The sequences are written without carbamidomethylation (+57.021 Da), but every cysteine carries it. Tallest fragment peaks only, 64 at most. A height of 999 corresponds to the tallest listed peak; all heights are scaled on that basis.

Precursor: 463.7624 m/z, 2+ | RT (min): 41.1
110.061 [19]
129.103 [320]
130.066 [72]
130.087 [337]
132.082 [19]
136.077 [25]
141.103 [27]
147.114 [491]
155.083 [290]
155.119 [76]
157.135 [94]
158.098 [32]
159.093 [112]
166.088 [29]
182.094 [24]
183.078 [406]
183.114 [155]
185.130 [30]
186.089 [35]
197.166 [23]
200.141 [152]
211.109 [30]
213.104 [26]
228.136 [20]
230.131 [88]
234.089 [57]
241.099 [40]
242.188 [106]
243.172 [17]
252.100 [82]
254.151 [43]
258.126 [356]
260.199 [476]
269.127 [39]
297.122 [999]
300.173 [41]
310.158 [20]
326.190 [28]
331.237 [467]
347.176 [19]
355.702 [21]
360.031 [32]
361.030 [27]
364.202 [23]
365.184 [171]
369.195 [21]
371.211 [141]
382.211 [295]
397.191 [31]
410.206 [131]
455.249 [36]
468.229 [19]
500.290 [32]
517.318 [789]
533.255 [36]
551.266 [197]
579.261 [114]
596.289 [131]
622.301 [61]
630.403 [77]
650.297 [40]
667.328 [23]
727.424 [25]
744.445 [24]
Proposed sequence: [-17.0265]-QANIWALK
Estimated probability: 99%
Modified residues: cyclisation to pyroglutamate on the N-terminus; Molecular formula: C44H67N11O11; Monoisotopic mass: 925.5022 Da; Mass error: +8.7 ppm; Explained intensity: 82%; Bonds covered: 6 of 7; From protein: S-methyl-5'-thioadenosine phosphorylase (MTAP, Q13126); Protein positions: 75-82; Taxon: Homo sapiens; Stretches of unproven order: Q1-A2
Ion assignments:
110.061 [19] [?]
129.103 [320] [y_1-H2O]
130.066 [72] [?]
130.087 [337] [y_1-NH3]
132.082 [19] [?]
136.077 [25] [?]
141.103 [27] [?]
147.114 [491] [y_1]
155.083 [290] [a_2]
155.119 [76] [?]
157.135 [94] [int. AL-CO]
158.098 [32] [?]
159.093 [112] [W immonium]
166.088 [29] [?]
182.094 [24] [?]
183.078 [406] [b_2]
183.114 [155] [?]
185.130 [30] [int. AL]
186.089 [35] [int. AN]
197.166 [23] [?]
200.141 [152] [int. NI-CO]
211.109 [30] [?]
213.104 [26] [?]
228.136 [20] [int. NI]
230.131 [88] [int. WA-CO]
234.089 [57] [?]
241.099 [40] [?]
242.188 [106] [y_2-H2O]
243.172 [17] [y_2-NH3]
252.100 [82] [?]
254.151 [43] [?]
258.126 [356] [int. WA]
260.199 [476] [y_2]
269.127 [39] [a_3]
297.122 [999] [b_3]
300.173 [41] [int. IW]
310.158 [20] [?]
326.190 [28] [?]
331.237 [467] [y_3]
347.176 [19] [?]
355.702 [21] [?]
360.031 [32] [?]
361.030 [27] [?]
364.202 [23] [?]
365.184 [171] [?]
369.195 [21] [?]
371.211 [141] [int. IWA]
382.211 [295] [a_4]
397.191 [31] [?]
410.206 [131] [b_4]
455.249 [36] [prec-NH3 2+]
468.229 [19] [?]
500.290 [32] [y_4-NH3]
517.318 [789] [y_4]
533.255 [36] [?]
551.266 [197] [?]
579.261 [114] [b_5-NH3]
596.289 [131] [b_5]
622.301 [61] [?]
630.403 [77] [y_5]
650.297 [40] [b_6-NH3]
667.328 [23] [b_6]
727.424 [25] [y_6-NH3]
744.445 [24] [y_6]

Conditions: The sample was prepared from Homo sapiens. How were the ions fragmented? By HCD.